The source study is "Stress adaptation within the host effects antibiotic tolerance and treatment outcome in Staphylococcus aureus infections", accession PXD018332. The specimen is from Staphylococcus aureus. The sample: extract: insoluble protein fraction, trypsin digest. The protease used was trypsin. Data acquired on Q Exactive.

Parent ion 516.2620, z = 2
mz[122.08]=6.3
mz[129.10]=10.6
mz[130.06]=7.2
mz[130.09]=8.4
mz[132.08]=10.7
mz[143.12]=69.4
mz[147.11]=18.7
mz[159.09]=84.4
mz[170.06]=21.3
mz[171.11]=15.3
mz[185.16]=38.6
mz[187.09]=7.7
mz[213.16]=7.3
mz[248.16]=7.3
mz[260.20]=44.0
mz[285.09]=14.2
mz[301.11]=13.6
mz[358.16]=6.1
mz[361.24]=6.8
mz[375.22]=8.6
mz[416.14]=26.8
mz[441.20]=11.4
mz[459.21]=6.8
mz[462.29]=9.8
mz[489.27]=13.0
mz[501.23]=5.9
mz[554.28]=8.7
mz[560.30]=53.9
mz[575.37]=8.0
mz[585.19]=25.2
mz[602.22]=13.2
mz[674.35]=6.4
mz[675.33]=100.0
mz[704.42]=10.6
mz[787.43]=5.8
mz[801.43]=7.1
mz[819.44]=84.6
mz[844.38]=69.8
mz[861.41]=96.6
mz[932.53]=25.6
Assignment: GLWDANDIK (99%)
Modified residues: none
Chemical formula: C46H70N12O15
Calculated mass: 1030.5084 Da
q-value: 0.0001
Peaks accounted for:
mz[122.08]=6.3 <unassigned>
mz[129.10]=10.6 <y1-H2O+>
mz[130.06]=7.2 <unassigned>
mz[130.09]=8.4 <y1-NH3+>
mz[132.08]=10.7 <unassigned>
mz[143.12]=69.4 <a2+>
mz[147.11]=18.7 <y1+>
mz[159.09]=84.4 <imm. W>
mz[170.06]=21.3 <unassigned>
mz[171.11]=15.3 <b2+>
mz[185.16]=38.6 <unassigned>
mz[187.09]=7.7 <unassigned>
mz[213.16]=7.3 <unassigned>
mz[248.16]=7.3 <unassigned>
mz[260.20]=44.0 <y2+>
mz[285.09]=14.2 <unassigned>
mz[301.11]=13.6 <internal DAN>
mz[358.16]=6.1 <unassigned>
mz[361.24]=6.8 <unassigned>
mz[375.22]=8.6 <y3+>
mz[416.14]=26.8 <internal DAND>
mz[441.20]=11.4 <unassigned>
mz[459.21]=6.8 <unassigned>
mz[462.29]=9.8 <unassigned>
mz[489.27]=13.0 <y4+>
mz[501.23]=5.9 <unassigned>
mz[554.28]=8.7 <unassigned>
mz[560.30]=53.9 <y5+>
mz[575.37]=8.0 <unassigned>
mz[585.19]=25.2 <unassigned>
mz[602.22]=13.2 <unassigned>
mz[674.35]=6.4 <unassigned>
mz[675.33]=100.0 <y6+>
mz[704.42]=10.6 <unassigned>
mz[787.43]=5.8 <unassigned>
mz[801.43]=7.1 <unassigned>
mz[819.44]=84.6 <unassigned>
mz[844.38]=69.8 <y7-NH3+>
mz[861.41]=96.6 <y7+>
mz[932.53]=25.6 <unassigned>